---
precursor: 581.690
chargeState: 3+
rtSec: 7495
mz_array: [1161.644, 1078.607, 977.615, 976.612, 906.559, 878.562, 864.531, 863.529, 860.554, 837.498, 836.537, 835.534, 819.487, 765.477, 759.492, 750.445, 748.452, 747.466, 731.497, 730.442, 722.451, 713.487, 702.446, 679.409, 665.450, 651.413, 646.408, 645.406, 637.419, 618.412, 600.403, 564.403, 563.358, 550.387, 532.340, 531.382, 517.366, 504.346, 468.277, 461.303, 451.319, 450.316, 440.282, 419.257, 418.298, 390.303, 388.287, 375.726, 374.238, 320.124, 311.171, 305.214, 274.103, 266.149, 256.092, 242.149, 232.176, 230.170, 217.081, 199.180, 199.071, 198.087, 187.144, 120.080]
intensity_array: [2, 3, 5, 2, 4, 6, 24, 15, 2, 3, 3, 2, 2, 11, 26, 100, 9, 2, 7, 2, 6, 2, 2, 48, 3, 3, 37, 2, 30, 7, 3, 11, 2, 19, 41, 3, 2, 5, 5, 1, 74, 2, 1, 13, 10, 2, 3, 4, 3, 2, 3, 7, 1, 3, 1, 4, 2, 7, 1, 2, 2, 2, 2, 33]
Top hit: (tmtpro)-LLDLFGDTLK(tmtpro) [99%]
Calculated monoisotopic mass: 1742.0475 Da | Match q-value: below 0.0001 | Precursor neutral mass: 1742.048 Da
Peaks accounted for: 120.080 imm F; 256.092 internal-GDT-H2O; 274.103 internal-GDT; 305.214 intact tag; 320.124 internal-FGD; 390.303 a1; 418.298 b1; 419.257 y5^2; 451.319 y1; 531.382 b2; 564.403 y2; 618.412 a3; 646.408 b3; 665.450 y3; 731.497 a4; 759.492 b4; 819.487 y5-H2O; 837.498 y5; 906.559 b5; 1078.607 b7; 1161.644 b8-H2O
Probable second peptide in the scan: (tmtpro)-NIFAILQSVK(tmtpro) [z=3] - 532.340 b2; 550.387 y2; 637.419 y3; 679.409 b3; 750.445 b4; 765.477 y4; 863.529 b5; 878.562 y5; 976.612 b6

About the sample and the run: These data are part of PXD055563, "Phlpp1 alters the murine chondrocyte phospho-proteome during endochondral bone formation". Taxonomy: Mus musculus. Sample details: material: chondrocytes; extract: total protein (unenriched); fraction: 09. Digest: trypsin. Acquired on Orbitrap Fusion Lumos.